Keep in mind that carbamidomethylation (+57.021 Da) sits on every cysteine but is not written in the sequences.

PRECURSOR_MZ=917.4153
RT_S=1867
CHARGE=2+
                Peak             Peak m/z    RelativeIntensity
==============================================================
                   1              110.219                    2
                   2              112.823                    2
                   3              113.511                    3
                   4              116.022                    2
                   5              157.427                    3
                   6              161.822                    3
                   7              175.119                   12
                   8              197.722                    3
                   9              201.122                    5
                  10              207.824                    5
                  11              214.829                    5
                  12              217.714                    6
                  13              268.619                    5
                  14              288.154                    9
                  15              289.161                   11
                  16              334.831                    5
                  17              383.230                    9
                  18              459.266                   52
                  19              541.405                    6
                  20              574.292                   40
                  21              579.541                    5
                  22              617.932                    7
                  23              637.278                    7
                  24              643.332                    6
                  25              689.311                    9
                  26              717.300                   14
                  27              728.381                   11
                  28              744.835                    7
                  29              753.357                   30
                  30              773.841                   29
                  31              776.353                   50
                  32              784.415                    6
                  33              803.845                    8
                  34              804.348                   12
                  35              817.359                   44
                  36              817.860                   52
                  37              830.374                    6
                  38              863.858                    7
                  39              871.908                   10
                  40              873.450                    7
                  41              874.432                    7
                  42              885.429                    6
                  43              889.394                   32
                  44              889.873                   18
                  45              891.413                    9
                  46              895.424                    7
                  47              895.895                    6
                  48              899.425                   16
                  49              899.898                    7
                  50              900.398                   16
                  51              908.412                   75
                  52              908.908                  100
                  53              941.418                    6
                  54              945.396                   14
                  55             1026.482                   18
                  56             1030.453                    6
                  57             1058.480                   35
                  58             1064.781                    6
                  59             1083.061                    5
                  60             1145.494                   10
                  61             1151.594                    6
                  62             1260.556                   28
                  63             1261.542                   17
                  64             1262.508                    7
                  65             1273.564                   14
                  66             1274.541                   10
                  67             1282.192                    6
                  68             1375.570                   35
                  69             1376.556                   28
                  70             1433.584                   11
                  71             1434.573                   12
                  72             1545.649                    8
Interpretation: SLSLCSCHISDDGINR
Confidence: 99%
PTMs: only the fixed ones | Precursor mass error: +0.8 ppm | Backbone bonds with an ion: 12 of 15 | Measured neutral mass: 1832.816 Da | Order not shown by the fragments: S1-L2, S6-C7, G13-I14
Annotated peaks: y1 (175.12); b2 (201.12); b3 (288.15); y2 (289.16); b4-18 (383.23); y4 (459.27); y5 (574.29); y11(2+) (637.28); y6 (689.31); y12(2+) (717.30); y13(2+) (773.84); y7 (776.35); y14(2+) (817.36); y14(2+) 13C (817.86); b15(2+) (830.37); parent-18(2+) (908.41); parent-17(2+) (908.91); b8 (945.40); y9 (1026.48); b9 (1058.48); b10 (1145.49); b11 (1260.56); y11 (1273.56); b12 (1375.57); y12 (1433.58); b14 (1545.65)

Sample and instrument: The data were collected using HCD fragmentation. Material: synthetic peptides.